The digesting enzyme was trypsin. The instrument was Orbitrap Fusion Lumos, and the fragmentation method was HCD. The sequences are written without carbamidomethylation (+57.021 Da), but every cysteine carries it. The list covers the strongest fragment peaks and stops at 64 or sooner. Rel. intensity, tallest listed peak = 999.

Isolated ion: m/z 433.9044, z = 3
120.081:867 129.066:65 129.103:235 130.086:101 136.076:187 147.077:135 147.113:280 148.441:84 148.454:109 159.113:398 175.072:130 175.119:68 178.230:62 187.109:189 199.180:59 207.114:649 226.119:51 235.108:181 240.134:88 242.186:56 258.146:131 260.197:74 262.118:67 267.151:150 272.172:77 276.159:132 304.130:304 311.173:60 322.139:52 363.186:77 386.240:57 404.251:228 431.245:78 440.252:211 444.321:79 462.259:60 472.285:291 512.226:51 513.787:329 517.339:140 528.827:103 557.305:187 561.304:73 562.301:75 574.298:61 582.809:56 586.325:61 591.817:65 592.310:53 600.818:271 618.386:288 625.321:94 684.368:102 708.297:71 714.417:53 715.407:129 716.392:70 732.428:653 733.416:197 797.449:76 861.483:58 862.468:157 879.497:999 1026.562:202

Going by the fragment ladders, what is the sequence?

The neutral mass of the precursor (m/z 433.9044, 3+) is 1298.691 Da.

We read the y series from the C-terminus, starting from water plus a proton (19.018):
y1 147.113: +128.095 = K
y2 276.159: +129.046 = E
y3 404.251: +128.092 = K
y4 517.339: +113.088 = L/I
y5 618.386: +101.047 = T
y6 732.428: +114.042 = N
y7 879.497: +147.069 = F
y8 1026.562: +147.065 = F
What is left from the last y ion to MH+: 273.14 = residues not identified by this step

The steps fix (273.14 Da)FFNTLKEK, where a mass stands for residues that they leave open. L = Leu or Ile.

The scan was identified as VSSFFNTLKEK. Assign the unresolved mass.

273.14: VSS, 273.132 by calculation
Calculated mass 1298.687 Da; observed 1298.691 Da.

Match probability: 99%
Annotated peaks: 120.08 is imm. F | 129.10 is y1-H2O | 130.09 is y1-NH3 | 147.08 is int SS-CO | 147.11 is y1 | 159.11 is a2 | 175.07 is int SS | 187.11 is b2 | 207.11 is int SF-CO | 235.11 is int SF | 242.19 is int LK | 258.15 is y2-H2O | 262.12 is int FN | 276.16 is y2 | 304.13 is int SSF-H2O | 322.14 is int SSF | 386.24 is y3-H2O | 404.25 is y3 | 431.25 is y7-H2O²⁺ | 440.25 is y7²⁺ | 513.79 is y8²⁺ | 517.34 is y4 | 557.31 is y9²⁺ | 591.82 is y10-H2O²⁺ | 592.31 is y10-NH3²⁺ | 600.82 is y10²⁺ | 618.39 is y5 | 714.42 is y6-H2O | 715.41 is y6-NH3 | 732.43 is y6 | 861.48 is y7-H2O | 862.47 is y7-NH3 | 879.50 is y7 | 1026.56 is y8